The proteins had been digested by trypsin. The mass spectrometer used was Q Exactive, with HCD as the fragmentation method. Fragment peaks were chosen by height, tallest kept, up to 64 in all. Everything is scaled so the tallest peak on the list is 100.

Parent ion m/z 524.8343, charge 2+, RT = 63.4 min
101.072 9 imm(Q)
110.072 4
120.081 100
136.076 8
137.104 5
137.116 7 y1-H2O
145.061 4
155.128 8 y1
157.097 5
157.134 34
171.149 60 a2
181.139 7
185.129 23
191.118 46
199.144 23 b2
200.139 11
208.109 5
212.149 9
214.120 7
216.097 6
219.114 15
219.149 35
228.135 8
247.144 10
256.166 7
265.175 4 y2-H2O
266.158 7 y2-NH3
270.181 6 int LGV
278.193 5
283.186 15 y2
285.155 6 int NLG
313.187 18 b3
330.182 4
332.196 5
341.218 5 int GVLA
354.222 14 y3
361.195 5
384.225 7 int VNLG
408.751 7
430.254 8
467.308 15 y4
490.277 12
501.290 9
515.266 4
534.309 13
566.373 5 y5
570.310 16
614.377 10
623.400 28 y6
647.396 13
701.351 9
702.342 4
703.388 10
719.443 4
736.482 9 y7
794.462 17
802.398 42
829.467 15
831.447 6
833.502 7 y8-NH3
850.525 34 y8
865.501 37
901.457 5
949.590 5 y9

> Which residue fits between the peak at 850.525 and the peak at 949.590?
The separation is 99.065, consistent with valine (V) at residue mass 99.068.

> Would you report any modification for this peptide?
Yes. On the peptide: a heavy SILAC label on K10.

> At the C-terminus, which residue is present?
That is lysine (K).

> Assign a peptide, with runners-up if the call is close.
* VVNLGVLAQK[Label:13C(6)15N(2)] - almost certain, 99%

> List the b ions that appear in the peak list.
b2 and b3.

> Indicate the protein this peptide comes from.
WD repeat-containing protein 36 (WDR36, Q8NI36), residues 759 to 768.